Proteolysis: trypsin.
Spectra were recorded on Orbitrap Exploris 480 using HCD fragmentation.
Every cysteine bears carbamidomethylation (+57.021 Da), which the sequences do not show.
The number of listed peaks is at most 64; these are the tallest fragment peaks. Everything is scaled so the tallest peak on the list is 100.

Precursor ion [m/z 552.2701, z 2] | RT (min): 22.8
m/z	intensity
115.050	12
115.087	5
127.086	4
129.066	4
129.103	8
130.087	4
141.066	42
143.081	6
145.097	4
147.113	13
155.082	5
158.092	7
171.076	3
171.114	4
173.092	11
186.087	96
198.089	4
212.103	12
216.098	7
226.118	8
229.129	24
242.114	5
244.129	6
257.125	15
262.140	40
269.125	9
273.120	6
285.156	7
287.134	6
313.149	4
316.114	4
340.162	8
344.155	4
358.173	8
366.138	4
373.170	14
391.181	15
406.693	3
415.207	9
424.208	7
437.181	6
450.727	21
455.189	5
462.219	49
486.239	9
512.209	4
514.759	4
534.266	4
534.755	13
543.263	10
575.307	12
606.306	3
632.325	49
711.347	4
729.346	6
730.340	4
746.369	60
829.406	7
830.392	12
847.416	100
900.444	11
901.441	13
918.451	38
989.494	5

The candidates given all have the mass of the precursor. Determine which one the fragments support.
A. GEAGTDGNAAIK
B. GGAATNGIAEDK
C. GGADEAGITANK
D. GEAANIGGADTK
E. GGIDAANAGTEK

Choice B (GGAATNGIAEDK). b and y ions matched in the spectrum: 1 for A, 15 for B, 5 for C, 1 for D and 3 for E.

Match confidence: confident
Matched peaks:
  847.416 y8
  186.087 b3
  746.369 y7
  462.219 y4
  632.325 y6
  262.140 y2
  918.451 y9
  229.129 a4
  450.727 y9-H2O++
  257.125 b4
  391.181 y3
  373.170 y3-H2O
  147.113 y1
  115.050 b2
  830.392 y8-NH3
  575.307 y5
  900.444 y9-H2O
  173.092 int. AT
  543.263 prec-H2O++
  486.239 y10-H2O++
  269.125 int. ATN-H2O
  415.207 y8-H2O++
  358.173 b5
  129.103 y1-H2O
  340.162 b5-H2O
  829.406 y8-H2O
  158.092 a3
  285.156 int. NGI
  424.208 y8++
  216.098 int. TN
  244.129 y2-H2O
  287.134 int. ATN
  729.346 y7-NH3
  273.120 int. TNG
  143.081 int. AA
  115.087 int. AA-CO
  455.189 b6-NH3
  989.494 y10
  155.082 int. AT-H2O
  130.087 y1-NH3
  145.097 int. AT-CO
  512.209 b7-NH3
  514.759 y11-H2O++
  171.114 int. GI
  344.155 int. ATNG
  129.066 int. GA
  316.114 int. AED
  198.089 int. TN-H2O